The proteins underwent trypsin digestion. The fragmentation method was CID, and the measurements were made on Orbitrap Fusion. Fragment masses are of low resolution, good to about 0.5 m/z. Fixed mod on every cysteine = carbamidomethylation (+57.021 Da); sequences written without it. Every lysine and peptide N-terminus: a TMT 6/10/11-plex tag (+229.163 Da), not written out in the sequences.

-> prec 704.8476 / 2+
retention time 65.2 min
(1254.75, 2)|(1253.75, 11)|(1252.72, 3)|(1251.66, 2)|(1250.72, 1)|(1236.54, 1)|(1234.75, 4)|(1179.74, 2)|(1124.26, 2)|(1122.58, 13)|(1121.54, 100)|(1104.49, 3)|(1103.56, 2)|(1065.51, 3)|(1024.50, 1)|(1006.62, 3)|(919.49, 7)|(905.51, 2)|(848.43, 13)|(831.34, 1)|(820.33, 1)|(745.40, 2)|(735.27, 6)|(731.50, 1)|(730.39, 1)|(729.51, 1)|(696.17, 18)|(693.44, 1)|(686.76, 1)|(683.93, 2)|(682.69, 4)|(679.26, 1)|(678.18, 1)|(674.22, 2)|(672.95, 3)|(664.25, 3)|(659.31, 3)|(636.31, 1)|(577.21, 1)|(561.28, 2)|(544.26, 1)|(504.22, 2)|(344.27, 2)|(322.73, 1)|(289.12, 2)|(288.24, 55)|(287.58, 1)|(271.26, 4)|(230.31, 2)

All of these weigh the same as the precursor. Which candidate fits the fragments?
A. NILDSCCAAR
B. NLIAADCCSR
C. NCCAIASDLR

C. Number of matched b and y ions: 3 for A, 3 for B and 15 for C.

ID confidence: high, 99%
Peak annotations:
* 271.26 = y_2-NH3
* 288.24 = y_2
* 344.27 = b_1
* 561.28 = y_5
* 664.25 = b_3
* 696.17 = prec-H2O^2
* 735.27 = b_4
* 848.43 = b_5
* 905.51 = y_8
* 919.49 = b_6
* 1006.62 = b_7
* 1065.51 = y_9
* 1103.56 = b_8-H2O
* 1104.49 = b_8-NH3
* 1121.54 = b_8
* 1122.58 = b_8 13C
* 1234.75 = b_9